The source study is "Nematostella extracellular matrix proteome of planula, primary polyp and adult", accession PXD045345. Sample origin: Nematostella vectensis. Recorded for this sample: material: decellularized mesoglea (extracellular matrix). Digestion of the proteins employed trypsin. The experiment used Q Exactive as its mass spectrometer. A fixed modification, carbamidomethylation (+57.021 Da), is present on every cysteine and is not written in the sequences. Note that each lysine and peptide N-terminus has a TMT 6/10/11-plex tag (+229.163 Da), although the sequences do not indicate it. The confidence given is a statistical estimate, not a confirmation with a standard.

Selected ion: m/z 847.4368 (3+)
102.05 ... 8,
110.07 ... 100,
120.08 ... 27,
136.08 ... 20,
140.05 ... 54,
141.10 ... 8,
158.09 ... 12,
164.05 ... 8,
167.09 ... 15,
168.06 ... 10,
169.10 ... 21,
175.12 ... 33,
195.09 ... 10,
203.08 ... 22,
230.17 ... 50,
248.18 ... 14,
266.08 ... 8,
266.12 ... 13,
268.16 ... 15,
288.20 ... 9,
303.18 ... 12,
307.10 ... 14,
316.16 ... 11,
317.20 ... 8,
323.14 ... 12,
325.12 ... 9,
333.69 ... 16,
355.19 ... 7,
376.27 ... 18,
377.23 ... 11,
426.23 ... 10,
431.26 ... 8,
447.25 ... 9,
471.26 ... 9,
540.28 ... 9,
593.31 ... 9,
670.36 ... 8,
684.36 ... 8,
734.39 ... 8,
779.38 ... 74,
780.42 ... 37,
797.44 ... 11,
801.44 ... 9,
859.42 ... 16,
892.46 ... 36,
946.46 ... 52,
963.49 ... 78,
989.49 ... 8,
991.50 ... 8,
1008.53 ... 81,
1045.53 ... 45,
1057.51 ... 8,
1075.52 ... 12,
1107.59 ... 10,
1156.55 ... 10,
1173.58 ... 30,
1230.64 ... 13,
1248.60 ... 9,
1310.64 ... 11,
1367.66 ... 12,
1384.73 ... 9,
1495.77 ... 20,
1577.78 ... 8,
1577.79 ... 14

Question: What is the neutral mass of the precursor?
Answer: 2539.289 Da, the result of (m/z minus 1.00728) times 3.

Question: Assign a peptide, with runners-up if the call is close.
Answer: SFEADLAPLGHQVSGIQEEAGR (99%)

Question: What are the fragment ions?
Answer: E immonium 102.05 | H immonium 110.07 | F immonium 120.08 | int AP-CO 141.10 | y1-NH3 158.09 | int GH-CO 167.09 | int AP 169.10 | y1 175.12 | int GH 195.09 | cleaved tag 230.17 | int HQ 266.12 | int PLG 268.16 | y3 303.18 | b1 317.20 | int GHQ 323.14 | b3 593.31 | b11^2 684.36 | b5 779.38 | y8 859.42 | b6 892.46 | y9 946.46 | b7 963.49 | y10 1045.53 | y11-NH3 1156.55 | y11 1173.58 | b10 1230.64 | y12 1310.64 | y13 1367.66 | b12 1495.77 | y15 1577.79

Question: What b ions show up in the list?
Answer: b1, b3, b5, b6, b7, b10, b11 and b12.

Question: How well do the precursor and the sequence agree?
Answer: The deviation from the calculated m/z of 847.4363 is +0.6 ppm.

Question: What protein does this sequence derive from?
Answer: Spectrin beta chain (NEMVEDRAFT_v1g165235, A7S1C0), residues 1828 to 1849.